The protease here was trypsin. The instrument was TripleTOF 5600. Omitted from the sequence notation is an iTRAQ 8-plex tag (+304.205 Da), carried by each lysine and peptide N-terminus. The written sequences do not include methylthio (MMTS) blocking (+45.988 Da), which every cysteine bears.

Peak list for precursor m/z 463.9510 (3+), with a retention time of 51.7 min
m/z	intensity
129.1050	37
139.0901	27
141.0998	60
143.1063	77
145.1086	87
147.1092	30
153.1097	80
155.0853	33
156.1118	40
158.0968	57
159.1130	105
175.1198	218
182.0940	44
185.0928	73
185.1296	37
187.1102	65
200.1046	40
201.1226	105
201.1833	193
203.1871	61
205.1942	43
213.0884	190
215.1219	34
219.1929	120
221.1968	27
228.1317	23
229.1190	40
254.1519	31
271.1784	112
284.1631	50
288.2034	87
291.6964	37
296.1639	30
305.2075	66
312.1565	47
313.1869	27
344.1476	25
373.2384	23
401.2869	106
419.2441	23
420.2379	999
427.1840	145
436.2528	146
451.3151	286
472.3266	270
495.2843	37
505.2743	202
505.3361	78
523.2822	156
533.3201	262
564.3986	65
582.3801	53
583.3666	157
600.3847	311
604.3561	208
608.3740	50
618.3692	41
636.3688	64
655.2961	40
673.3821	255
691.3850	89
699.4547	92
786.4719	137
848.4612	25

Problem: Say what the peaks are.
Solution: y1 = 175.1198; y2 = 288.2034; y3 = 401.2869; y4 = 472.3266; y5 = 600.3847; y6 = 699.4547; y7 = 786.4719; b1 = 420.2379; b2 = 533.3201; b3 = 604.3561; b4 = 691.3850; y2-NH3 = 271.1784; y5-NH3 = 583.3666; b4-H2O = 673.3821; a2 = 505.3361; internal LA = 185.1296; internal QA = 200.1046; internal QAL = 313.1869

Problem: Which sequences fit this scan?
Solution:
  DLASVQALLR (confidence 99%)

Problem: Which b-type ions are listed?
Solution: b1, b2, b3 and b4.

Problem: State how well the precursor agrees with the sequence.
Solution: theoretical_mz=463.9504; error=+1.3 ppm.

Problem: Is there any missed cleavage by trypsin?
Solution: The peptide contains none.